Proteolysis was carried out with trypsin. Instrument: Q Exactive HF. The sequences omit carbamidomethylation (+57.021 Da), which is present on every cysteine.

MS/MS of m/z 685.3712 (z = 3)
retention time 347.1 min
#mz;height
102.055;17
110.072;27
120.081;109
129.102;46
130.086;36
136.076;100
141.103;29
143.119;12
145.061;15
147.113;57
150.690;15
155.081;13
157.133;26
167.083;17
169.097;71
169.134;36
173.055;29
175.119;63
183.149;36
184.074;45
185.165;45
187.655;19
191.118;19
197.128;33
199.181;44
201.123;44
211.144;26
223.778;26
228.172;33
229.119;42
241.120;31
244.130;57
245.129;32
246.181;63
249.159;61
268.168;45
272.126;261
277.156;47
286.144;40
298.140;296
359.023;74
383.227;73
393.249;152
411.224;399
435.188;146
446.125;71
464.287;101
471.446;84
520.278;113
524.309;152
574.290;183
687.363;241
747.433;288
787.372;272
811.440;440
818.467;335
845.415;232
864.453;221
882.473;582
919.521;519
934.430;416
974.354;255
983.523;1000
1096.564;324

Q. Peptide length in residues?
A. Its length is 19 residues.

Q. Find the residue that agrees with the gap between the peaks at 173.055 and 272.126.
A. Gap 99.071: valine (V), residue mass 99.068.

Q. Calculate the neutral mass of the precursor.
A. From (m/z − 1.00728) × 3 we get 2053.092 Da.

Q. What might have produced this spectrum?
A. DGVYLPAELLTASM[+15.9949]LAFVK
Conf.: 99%

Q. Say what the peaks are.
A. 983.523 y9 | 882.473 y8 | 919.521 y9-CH4SO | 811.440 y7 | 411.224 internal LPAE | 298.140 internal PAE | 272.126 b3 | 524.309 internal PAELL | 393.249 y3 | 435.188 b4 | 120.081 immonium F | 464.287 y4 | 136.076 immonium Y | 169.097 internal PA | 246.181 y2 | 249.159 internal YL-CO | 147.113 y1 | 244.130 a3 | 277.156 internal YL | 129.102 y1-H2O | 130.086 y1-NH3 | 183.149 internal LP-CO | 197.128 y3^2 | 228.172 y2-H2O | 141.103 internal PA-CO | 173.055 b2 | 211.144 internal LP | 102.055 immonium E | 145.061 a2